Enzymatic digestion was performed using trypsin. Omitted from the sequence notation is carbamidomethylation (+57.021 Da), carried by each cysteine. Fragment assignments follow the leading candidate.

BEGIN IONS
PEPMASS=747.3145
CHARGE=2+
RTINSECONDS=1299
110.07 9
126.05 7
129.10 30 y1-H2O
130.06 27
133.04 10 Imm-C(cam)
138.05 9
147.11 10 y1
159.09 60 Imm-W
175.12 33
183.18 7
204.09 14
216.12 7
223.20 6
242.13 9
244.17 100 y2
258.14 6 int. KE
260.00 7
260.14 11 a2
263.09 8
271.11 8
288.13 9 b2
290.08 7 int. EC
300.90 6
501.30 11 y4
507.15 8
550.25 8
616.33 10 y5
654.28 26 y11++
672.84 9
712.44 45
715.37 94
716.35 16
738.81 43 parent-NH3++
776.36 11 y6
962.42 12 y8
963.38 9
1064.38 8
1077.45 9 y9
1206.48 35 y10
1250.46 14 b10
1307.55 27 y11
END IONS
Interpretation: WTEDGECDKEPK
Conf.: 99%
Modifications: only the fixed ones | Precursor mass error: +0.3 ppm | Cleavages seen: 9 of 11 | Observed mass: 1492.614 Da